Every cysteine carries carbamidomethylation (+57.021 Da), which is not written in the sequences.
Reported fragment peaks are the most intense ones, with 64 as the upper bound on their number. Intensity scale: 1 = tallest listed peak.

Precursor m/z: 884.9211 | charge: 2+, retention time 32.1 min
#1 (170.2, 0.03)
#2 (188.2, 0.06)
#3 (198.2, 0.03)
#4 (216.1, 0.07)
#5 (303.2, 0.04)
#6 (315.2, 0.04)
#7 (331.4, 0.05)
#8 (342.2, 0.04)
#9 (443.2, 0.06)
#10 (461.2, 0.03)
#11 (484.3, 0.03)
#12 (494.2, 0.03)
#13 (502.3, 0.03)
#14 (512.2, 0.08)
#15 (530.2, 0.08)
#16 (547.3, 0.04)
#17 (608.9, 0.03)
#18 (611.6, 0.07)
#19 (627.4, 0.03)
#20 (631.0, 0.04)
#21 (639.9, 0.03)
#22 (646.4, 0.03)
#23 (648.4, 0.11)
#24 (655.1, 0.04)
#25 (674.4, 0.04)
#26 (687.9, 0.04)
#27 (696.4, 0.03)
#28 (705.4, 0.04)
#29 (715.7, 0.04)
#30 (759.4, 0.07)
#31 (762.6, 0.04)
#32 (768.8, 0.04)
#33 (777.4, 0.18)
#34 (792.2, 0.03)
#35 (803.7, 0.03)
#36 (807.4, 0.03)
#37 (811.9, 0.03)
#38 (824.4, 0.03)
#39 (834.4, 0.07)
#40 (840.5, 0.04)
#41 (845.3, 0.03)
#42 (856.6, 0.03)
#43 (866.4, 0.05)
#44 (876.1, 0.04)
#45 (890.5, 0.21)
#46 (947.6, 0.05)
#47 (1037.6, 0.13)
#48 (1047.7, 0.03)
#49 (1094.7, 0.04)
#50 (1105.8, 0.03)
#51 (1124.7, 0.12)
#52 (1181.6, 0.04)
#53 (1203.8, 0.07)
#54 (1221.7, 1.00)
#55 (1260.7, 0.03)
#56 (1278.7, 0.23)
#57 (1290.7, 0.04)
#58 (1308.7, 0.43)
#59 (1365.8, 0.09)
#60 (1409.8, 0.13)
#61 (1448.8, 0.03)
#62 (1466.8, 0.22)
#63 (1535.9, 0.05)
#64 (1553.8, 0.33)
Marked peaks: none
Best hit: unknown

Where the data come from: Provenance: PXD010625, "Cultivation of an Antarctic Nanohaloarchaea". Conditions of this sample: run type: fraction series; organism: Candidatus Nanohaloarchaeum antarcticus with Halorubrum lacusprofundi (enrichment co-culture); material: cells (whole cell protein extract); extract: SDS-PAGE gel slice, in-gel trypsin digest; fraction: gel slice 175-315 kDa. Enzyme used for proteolysis: trypsin. Measured on Orbitrap Fusion Lumos. The fragment scans are low resolution (about ±0.5 m/z).